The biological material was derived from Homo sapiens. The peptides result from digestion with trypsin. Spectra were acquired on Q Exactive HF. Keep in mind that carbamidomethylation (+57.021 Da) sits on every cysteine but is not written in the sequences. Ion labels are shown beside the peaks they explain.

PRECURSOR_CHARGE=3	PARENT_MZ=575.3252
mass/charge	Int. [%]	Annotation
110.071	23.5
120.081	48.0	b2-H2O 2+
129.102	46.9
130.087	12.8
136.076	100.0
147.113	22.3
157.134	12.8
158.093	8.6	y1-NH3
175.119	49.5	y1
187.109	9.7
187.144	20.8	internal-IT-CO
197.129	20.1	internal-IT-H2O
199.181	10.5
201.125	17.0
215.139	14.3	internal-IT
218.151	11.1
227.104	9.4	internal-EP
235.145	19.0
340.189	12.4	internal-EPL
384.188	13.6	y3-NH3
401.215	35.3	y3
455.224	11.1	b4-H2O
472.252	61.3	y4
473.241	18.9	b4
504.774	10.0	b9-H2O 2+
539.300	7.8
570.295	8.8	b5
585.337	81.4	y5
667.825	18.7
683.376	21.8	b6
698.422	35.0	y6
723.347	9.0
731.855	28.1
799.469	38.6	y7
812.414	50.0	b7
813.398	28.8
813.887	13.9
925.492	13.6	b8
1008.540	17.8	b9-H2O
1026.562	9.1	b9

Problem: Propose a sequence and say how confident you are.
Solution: KQSEPLEITLLAPER
Confidence in the match: 0.99